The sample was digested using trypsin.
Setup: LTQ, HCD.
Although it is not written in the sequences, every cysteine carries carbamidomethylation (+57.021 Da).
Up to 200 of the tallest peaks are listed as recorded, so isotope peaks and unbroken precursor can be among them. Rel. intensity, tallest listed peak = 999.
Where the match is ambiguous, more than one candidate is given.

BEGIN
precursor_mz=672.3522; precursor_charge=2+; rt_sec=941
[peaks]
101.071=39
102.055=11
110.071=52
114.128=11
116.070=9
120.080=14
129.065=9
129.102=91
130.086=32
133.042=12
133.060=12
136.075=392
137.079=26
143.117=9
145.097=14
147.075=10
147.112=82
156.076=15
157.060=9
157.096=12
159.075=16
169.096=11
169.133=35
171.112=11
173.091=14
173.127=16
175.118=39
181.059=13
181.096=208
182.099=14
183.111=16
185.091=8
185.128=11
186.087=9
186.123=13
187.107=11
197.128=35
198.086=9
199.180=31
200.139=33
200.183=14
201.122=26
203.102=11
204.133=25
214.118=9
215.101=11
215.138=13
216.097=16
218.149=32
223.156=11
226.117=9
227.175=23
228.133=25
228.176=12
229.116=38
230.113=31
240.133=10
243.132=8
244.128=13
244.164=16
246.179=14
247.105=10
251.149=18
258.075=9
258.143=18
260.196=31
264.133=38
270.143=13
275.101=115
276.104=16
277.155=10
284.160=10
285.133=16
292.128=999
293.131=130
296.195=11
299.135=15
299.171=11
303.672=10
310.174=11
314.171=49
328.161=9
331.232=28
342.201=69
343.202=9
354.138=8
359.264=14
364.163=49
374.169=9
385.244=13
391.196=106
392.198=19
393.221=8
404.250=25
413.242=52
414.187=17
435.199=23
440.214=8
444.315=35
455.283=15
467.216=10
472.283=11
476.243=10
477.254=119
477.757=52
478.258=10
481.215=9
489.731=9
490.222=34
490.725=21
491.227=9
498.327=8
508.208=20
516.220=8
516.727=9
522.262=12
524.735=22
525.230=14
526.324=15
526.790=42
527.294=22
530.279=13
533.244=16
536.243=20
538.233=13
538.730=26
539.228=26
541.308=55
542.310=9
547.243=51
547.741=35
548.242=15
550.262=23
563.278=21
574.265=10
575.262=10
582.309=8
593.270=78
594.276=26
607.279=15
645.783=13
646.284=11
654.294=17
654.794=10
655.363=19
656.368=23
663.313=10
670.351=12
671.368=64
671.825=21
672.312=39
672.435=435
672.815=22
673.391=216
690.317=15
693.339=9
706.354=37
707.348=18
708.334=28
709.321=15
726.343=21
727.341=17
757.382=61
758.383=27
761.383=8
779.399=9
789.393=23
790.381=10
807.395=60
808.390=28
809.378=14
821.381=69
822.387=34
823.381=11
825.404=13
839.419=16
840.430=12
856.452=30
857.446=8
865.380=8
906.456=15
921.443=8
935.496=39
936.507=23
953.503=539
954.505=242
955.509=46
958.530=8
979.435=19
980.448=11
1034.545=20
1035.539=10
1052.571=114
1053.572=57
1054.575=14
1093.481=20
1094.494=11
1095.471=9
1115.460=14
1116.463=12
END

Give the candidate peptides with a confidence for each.
YQVPVSEHGTVK [confident]

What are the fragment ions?
y1	147.112
y2	246.179
y4	404.250
y5	541.308
y6	670.351
y7	757.382
y8	856.452
y9	953.503
y9++	477.254
y10	1052.571
y10++	526.790
b2	292.128
b3	391.196
y1-H2O	129.102
y1-NH3	130.086
y8-NH3	839.419
y9-H2O	935.496
y11-NH3++	582.309
b2-NH3	275.101
b3-NH3	374.169
a2	264.133
internal GT	159.075
internal VS-H2O	169.096
internal VP-CO	169.133
internal TV-CO	173.127
internal TV-H2O	183.111
internal VS	187.107
internal VP	197.128
internal QV-CO	200.139
internal TV	201.122
internal QV	228.133
internal GTV-H2O	240.133
internal GTV	258.143
internal PVS	284.160
internal VPV	296.195
internal SEH	354.138
internal PVSEH	550.262
internal PVSEHG	607.279
imm Q	101.071
imm E	102.055
imm H	110.071
imm Y	136.075
imm Y 13C	137.079
b2-NH3 13C	276.104
b2 13C	293.131
b3 13C	392.198
y9++ 13C	477.757
y9++ 13C2	478.258
y10++ 13C	527.294
y5 13C	542.310
y7 13C	758.383
y8-NH3 13C	840.430
y9-H2O 13C	936.507
y9 13C	954.505
y9 13C2	955.509
y10 13C	1053.572
y10 13C2	1054.575

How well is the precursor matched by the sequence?
The calculated m/z comes out at 672.3513, for an error of +1.3 ppm.